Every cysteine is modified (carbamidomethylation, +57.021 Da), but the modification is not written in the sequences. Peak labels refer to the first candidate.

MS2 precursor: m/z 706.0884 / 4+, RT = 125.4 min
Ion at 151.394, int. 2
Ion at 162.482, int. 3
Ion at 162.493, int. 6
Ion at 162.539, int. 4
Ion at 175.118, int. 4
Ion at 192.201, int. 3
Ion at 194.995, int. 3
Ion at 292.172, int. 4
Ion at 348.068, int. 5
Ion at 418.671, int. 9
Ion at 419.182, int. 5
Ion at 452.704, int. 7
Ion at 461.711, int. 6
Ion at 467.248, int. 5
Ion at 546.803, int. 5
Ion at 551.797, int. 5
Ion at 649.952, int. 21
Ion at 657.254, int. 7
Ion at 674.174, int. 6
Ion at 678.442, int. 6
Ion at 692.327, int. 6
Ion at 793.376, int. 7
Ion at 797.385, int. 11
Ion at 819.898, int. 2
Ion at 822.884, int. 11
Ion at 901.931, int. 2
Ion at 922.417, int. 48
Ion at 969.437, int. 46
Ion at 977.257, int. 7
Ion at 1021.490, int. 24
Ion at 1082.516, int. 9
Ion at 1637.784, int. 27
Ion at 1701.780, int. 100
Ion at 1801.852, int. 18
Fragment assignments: y1 +R = 175.118, y3 +ED = 419.182, y6 +HQL = 797.385, y8 +GD = 969.437, y9 +I = 1082.516, y14^2 = 822.884, y15 +G = 1701.780, b6 = 692.327, b7 +T = 793.376, b8 +E = 922.417, b8^2 = 461.711, b9 +V = 1021.490, y15-64 = 1637.784, b8-18^2 = 452.704
Possible peptides:
  DGKDYITEVVGSSM[+15.9949]QLIGDHQLEDR (0.90)
Theoretical neutral mass: 2820.3236 Da
Precursor mass error: +0.3 ppm
Intensity explained: 72%
Backbone bonds with an ion: 11 of 24
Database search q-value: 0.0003

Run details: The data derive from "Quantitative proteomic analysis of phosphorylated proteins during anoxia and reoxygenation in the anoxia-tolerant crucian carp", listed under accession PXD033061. The sample was prepared from Carassius carassius. Experimental condition: material: brain; extract: phosphopeptides (TiO2 enrichment). Digestion: trypsin. These spectra were measured on Q Exactive.